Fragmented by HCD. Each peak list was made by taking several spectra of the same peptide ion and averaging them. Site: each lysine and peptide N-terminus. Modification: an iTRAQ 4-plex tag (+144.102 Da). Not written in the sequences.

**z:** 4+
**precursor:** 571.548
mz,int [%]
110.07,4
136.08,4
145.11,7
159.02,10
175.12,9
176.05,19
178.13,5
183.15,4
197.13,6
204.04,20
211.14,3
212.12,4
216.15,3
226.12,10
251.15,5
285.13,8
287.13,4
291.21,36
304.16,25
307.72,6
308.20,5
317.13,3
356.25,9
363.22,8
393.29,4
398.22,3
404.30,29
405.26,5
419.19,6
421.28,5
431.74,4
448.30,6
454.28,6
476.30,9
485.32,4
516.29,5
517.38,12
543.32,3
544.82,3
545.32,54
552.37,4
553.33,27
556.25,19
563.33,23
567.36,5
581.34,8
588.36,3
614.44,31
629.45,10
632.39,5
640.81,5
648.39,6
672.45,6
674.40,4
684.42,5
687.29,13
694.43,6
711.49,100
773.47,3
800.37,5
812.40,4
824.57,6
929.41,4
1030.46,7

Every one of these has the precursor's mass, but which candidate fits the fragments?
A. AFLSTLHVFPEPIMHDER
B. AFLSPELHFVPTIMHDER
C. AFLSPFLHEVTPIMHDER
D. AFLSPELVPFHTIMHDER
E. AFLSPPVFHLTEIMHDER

Best fit: E
Matches among the b and y ions: 10 for A, 11 for B, 11 for C, 11 for D and 14 for E.

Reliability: 0.99
Interpreted peaks: 110.07: Imm-H | 145.11: cleaved tag | 175.12: y1 | 216.15: b1 | 287.13: y2-NH3 | 304.16: y2 | 363.22: b2 | 398.22: internal-FHL | 419.19: y3 | 448.30: a3 | 476.30: b3 | 545.32: b4-H2O | 556.25: y4 | 563.33: b4 | 640.81: y10 2+ | 687.29: y5 | 800.37: y6 | 812.40: y13 2+ | 929.41: y7 | 1030.46: y8